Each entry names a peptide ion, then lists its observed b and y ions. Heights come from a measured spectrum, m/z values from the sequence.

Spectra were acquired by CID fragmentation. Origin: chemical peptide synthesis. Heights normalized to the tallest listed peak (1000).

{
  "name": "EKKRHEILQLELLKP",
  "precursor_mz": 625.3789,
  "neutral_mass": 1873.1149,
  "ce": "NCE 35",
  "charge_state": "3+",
  "mz_array": [193.624, 244.166, 258.145, 300.192, 340.204, 357.250, 386.240, 470.334, 477.305, 533.847, 542.341, 599.376, 638.380, 666.898, 679.400, 702.902, 712.460, 759.444, 808.442, 808.996, 815.986, 840.519, 873.043, 880.033, 921.526, 953.603, 1034.611, 1066.687, 1162.669, 1275.753, 1404.796],
  "intensity_array": [2, 30, 14, 4, 16, 13, 11, 37, 45, 45, 25, 35, 17, 22, 10, 97, 14, 161, 208, 51, 1000, 32, 29, 805, 2, 16, 2, 7, 4, 2, 4],
  "ann": ["b3++", "y2+", "b2+", "y5++", "b5++", "y3+", "b3+", "y4+", "y8++", "y9++", "b4+", "y5+", "b10++", "y11++", "b5+", "b11++", "y6+", "b12++", "b6+", "y13++", "b13++", "y7+", "y14++", "b14++", "b7+", "y8+", "b8+", "y9+", "b9+", "b10+", "b11+"]
}

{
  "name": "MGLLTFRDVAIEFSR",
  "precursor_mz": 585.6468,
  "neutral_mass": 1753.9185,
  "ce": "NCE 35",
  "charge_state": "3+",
  "mz_array": [175.119, 189.069, 205.113, 262.151, 302.153, 326.177, 361.695, 409.219, 410.231, 411.229, 415.237, 467.744, 516.285, 517.279, 538.262, 546.793, 552.797, 609.339, 620.328, 651.346, 663.353, 670.852, 673.860, 722.383, 727.394, 747.395, 783.936, 812.446, 819.455, 821.452, 934.482, 936.479, 1033.550, 1092.580, 1104.587, 1217.671, 1239.648, 1346.714],
  "intensity_array": [10, 47, 2, 32, 196, 79, 23, 245, 62, 17, 73, 63, 49, 215, 503, 75, 358, 74, 345, 389, 17, 1000, 111, 374, 742, 51, 238, 678, 15, 40, 24, 21, 49, 1, 112, 11, 1, 1],
  "ann": ["y1+", "b2+", "y3++", "y2+", "b3+", "y5++", "y6++", "y3+", "b7++", "y7++", "b4+", "b8++", "b5+", "b9++", "y4+", "y9++", "b10++", "b11++", "y10++", "y5+", "b6+", "y11++", "b12++", "y6+", "y12++", "b13++", "y13++", "y14++", "b7+", "y7+", "b8+", "y8+", "b9+", "y9+", "b10+", "b11+", "y10+", "b12+"]
}

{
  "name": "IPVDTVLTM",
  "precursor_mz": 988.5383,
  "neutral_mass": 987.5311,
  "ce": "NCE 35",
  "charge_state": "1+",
  "mz_array": [310.213, 364.190, 425.239, 463.258, 526.287, 564.306, 625.356, 679.333, 738.440, 778.401, 839.487, 875.454],
  "intensity_array": [9, 12, 91, 6, 90, 16, 1000, 11, 374, 8, 151, 48],
  "ann": ["b3+", "y3+", "b4+", "y4+", "b5+", "y5+", "b6+", "y6+", "b7+", "y7+", "b8+", "y8+"]
}

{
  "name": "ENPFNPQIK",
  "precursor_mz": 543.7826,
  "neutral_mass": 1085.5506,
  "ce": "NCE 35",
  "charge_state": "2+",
  "mz_array": [243.158, 244.093, 260.197, 300.179, 341.146, 373.713, 388.255, 479.261, 485.308, 488.214, 599.351, 602.257, 699.310, 746.420, 827.368, 843.472, 940.452, 957.515],
  "intensity_array": [3, 103, 20, 1, 4, 2, 6, 18, 1000, 12, 174, 41, 1, 40, 5, 420, 24, 1],
  "ann": ["y4++", "b2+", "y2+", "y5++", "b3+", "y6++", "y3+", "y8++", "y4+", "b4+", "y5+", "b5+", "b6+", "y6+", "b7+", "y7+", "b8+", "y8+"]
}

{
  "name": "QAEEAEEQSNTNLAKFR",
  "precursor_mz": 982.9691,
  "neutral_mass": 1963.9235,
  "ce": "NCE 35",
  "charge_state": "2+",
  "mz_array": [322.187, 329.146, 450.282, 521.319, 525.788, 529.225, 634.404, 654.339, 658.268, 718.860, 748.446, 754.379, 787.310, 849.494, 883.421, 915.369, 918.940, 963.537, 1002.401, 1050.569, 1116.444, 1178.628, 1217.492, 1307.670, 1331.535, 1436.713, 1444.619, 1507.750, 1515.656, 1636.792, 1765.835, 1790.819],
  "intensity_array": [450, 21, 384, 493, 69, 97, 256, 213, 182, 11, 412, 477, 74, 384, 502, 277, 172, 525, 44, 794, 12, 1000, 39, 590, 57, 276, 91, 376, 60, 55, 46, 36],
  "ann": ["y2+", "b3+", "y3+", "y4+", "y9++", "b5+", "y5+", "y11++", "b6+", "y12++", "y6+", "y13++", "b7+", "y7+", "y15++", "b8+", "y16++", "y8+", "b9+", "y9+", "b10+", "y10+", "b11+", "y11+", "b12+", "y12+", "b13+", "y13+", "b14+", "y14+", "y15+", "b16+"]
}

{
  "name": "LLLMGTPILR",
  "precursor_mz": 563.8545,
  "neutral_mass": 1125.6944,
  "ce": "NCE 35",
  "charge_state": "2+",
  "mz_array": [175.119, 227.175, 288.203, 300.197, 340.259, 401.287, 450.770, 471.300, 498.340, 507.312, 528.321, 599.388, 629.369, 656.409, 726.422, 787.449, 839.506, 900.534, 952.590, 1013.618],
  "intensity_array": [12, 365, 18, 3, 371, 6, 505, 230, 381, 45, 92, 172, 151, 1000, 4, 675, 14, 750, 25, 9],
  "ann": ["y1+", "b2+", "y2+", "y5++", "b3+", "y3+", "y8++", "b4+", "y4+", "y9++", "b5+", "y5+", "b6+", "y6+", "b7+", "y7+", "b8+", "y8+", "b9+", "y9+"]
}

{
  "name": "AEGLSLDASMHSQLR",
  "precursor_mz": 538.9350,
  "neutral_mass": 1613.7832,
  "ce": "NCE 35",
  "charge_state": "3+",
  "mz_array": [175.119, 201.087, 252.150, 258.108, 288.203, 320.680, 371.193, 386.200, 416.262, 429.716, 458.225, 465.235, 503.294, 522.748, 556.756, 571.309, 579.290, 600.272, 622.806, 640.353, 664.301, 679.348, 686.336, 707.859, 720.843, 757.373, 771.393, 772.380, 844.405, 858.425, 929.462, 1044.489],
  "intensity_array": [1, 76, 1, 35, 2, 3, 38, 3, 2, 7, 11, 25, 12, 44, 3, 9, 82, 1, 432, 4, 3, 52, 8, 1000, 1, 3, 1, 21, 1, 2, 3, 1],
  "ann": ["y1+", "b2+", "y4++", "b3+", "y2+", "y5++", "b4+", "y6++", "y3+", "y7++", "b5+", "y8++", "y4+", "y9++", "b11++", "b6+", "y10++", "b12++", "y11++", "y5+", "b13++", "y12++", "b7+", "y13++", "b14++", "b8+", "y6+", "y14++", "b9+", "y7+", "y8+", "y9+"]
}